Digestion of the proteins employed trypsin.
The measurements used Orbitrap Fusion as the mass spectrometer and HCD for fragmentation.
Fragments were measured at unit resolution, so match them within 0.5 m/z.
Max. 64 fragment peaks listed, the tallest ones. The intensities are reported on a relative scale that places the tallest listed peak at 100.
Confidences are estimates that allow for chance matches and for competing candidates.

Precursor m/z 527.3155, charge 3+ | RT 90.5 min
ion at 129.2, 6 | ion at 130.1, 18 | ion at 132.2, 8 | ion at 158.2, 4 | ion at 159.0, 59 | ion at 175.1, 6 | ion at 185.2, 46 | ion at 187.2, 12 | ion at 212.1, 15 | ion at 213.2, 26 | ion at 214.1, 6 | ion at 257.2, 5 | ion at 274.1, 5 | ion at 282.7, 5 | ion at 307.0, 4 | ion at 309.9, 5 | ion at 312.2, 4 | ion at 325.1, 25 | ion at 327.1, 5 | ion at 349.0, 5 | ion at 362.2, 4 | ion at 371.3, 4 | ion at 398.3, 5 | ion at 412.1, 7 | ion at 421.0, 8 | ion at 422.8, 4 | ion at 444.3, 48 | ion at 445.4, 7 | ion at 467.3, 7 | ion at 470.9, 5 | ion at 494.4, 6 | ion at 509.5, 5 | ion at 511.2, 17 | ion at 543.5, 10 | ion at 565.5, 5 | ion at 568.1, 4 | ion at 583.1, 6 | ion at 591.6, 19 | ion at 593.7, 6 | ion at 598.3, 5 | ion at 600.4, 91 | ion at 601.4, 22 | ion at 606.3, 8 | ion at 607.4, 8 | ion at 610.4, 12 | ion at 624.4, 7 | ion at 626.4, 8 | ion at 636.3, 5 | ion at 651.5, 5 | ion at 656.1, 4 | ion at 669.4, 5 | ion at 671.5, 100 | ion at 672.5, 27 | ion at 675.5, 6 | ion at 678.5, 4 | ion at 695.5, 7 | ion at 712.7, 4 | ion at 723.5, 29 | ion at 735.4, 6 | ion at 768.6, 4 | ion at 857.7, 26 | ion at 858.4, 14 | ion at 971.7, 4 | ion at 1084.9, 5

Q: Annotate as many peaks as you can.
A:
671.5,y7
600.4,y6
159.0,W immonium
444.3,y4
185.2,a2
723.5,b7
672.5,y7 iso1
213.2,b2
857.7,y8
601.4,y6 iso1
591.6,y11++
610.4,b6
543.5,y5
421.0,y8-NH3++
445.4,y4 iso1
175.1,y1
274.1,y2
312.2,b3
362.2,b7++

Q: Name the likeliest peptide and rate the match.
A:
1. LVVSPNLWAGVGLVR	0.99

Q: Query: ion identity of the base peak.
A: m/z 671.5 corresponds to y7, i.e. the last 7 residues (AGVGLVR), charge 1+.

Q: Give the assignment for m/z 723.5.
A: The ion observed at m/z 723.5 is b7. It represents the first 7 residues (LVVSPNL), charge 1+.

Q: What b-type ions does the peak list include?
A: b2, b3, b6 and b7.

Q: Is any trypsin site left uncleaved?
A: Missed cleavages: none.